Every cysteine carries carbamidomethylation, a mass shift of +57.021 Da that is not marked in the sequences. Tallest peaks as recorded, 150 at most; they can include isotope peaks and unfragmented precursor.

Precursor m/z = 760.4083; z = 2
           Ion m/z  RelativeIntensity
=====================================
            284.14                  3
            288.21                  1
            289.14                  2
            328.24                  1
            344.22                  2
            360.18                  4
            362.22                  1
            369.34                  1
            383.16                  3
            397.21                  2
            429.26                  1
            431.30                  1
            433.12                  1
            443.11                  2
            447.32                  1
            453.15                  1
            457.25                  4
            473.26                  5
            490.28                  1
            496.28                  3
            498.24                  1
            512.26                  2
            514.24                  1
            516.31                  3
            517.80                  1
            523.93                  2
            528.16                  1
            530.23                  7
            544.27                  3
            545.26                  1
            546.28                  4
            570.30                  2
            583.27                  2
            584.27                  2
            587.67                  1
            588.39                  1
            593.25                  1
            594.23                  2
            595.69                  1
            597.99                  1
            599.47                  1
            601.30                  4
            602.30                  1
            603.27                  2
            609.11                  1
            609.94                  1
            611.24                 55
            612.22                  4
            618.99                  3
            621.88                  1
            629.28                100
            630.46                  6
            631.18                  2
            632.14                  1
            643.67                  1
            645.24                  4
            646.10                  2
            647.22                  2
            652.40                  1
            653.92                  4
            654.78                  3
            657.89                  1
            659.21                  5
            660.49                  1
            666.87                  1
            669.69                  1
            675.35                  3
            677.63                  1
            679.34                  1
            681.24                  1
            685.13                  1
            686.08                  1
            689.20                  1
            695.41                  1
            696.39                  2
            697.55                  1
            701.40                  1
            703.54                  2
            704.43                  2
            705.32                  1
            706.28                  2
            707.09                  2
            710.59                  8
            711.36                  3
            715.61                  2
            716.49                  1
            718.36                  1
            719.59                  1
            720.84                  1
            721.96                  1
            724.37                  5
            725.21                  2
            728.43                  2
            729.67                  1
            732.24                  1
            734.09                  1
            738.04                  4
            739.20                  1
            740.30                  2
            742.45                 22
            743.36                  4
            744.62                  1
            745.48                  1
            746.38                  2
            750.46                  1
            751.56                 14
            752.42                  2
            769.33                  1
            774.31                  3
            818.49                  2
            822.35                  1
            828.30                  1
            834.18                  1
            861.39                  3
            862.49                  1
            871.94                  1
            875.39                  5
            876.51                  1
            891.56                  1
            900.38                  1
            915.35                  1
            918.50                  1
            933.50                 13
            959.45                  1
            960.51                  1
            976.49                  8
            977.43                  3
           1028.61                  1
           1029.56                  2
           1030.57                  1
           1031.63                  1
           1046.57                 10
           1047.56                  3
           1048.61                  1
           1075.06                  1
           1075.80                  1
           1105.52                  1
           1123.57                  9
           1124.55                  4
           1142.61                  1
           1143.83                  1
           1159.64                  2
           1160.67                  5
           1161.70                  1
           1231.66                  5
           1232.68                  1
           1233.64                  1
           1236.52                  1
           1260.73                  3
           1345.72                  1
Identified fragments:
751.56  precursor-H2O 2+
1123.57  y10
976.49  y9
875.39  y8
1231.66  b12
473.26  y4
1160.67  b11
659.21  y6
645.24  b6
360.18  y3
1124.55  y10 isotope
1047.56  b10
861.39  b8
774.31  y7
544.27  b5
618.99  y11 2+
977.43  y9 isotope
675.35  y12 2+
516.31  a5
284.14  b3
728.43  b7-H2O
1029.56  b10-H2O
397.21  b4
746.38  b7
646.10  b6 isotope
1232.68  b12 isotope
876.51  y8 isotope
862.49  b8 isotope
1161.70  b11 isotope
1048.61  b10 isotope
1030.57  b10-H2O isotope
545.26  b5 isotope
Best match: GLLLFTTDGELANR
Confidence in the match: very strong
Other contenders: none
Mods: none; Chemical formula: C67H110N18O22; Mass error: -1.4 ppm; Matched intensity: 22%; Cleavages seen: 10 of 13; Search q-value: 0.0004; Organism: Escherichia coli; Precursor neutral mass: 1518.802 Da; Cleavage: one end was not made by the enzyme

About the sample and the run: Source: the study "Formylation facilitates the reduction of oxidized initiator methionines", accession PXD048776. Sample: Escherichia coli. Recorded for this sample: method: C18 nanoLC, Orbitrap Fusion Lumos, positive mode, DDA CID. Proteolytic enzyme: trypsin. Fragmentation: CID. Fragments were measured at unit resolution, so match them within 0.5 m/z.